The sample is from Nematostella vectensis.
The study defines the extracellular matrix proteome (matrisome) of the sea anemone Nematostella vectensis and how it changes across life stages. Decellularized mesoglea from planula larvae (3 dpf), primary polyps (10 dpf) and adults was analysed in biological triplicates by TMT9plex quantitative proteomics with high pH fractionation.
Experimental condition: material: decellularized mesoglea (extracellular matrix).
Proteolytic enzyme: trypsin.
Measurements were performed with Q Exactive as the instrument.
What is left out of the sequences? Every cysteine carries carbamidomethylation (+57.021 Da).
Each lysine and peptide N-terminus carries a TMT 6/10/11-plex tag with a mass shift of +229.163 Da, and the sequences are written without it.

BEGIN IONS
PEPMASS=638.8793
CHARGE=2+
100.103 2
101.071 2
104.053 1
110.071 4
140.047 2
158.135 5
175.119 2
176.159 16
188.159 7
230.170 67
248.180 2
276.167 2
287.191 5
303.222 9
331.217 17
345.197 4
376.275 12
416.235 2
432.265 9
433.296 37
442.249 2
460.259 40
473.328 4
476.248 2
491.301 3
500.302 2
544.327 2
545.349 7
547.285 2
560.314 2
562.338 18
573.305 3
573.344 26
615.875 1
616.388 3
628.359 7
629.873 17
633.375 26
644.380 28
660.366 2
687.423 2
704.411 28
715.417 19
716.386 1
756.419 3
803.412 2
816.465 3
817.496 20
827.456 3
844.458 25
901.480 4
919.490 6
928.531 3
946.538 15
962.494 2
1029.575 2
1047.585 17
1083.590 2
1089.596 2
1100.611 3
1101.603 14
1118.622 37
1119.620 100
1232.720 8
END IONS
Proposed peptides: {"TELAAEGK": "99%"}
Mods: only the fixed ones; Theoretical neutral mass: 1275.7440 Da; Precursor error: +0.0 ppm; Share of listed intensity explained: 61%; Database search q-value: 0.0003; Protein: Glucose-6-phosphate isomerase (NEMVEDRAFT_v1g189712, A7SGU1); Protein positions: 449-456; Species: Nematostella vectensis; Order taken from the database: none
Ion assignments: y1 +K (376.275), y2 +G (433.296), y3 +E (562.338), y4 +A (633.375), y5 +A (704.411), y6 +L (817.496), y7 +E (946.538), b1 +T (331.217), b2 +E (460.259), b3 +L (573.344), b4 +A (644.380), b5 +A (715.417), b6 +E (844.458), b7 +G (901.480), y3-H2O (544.327), y7-H2O (928.531), b2-H2O (442.249), a1 (303.222), a2 (432.265), a3 (545.349), a4 (616.388), a5 (687.423), a6 (816.465), precursor-H2O 2+ (629.873), intact tag (230.170)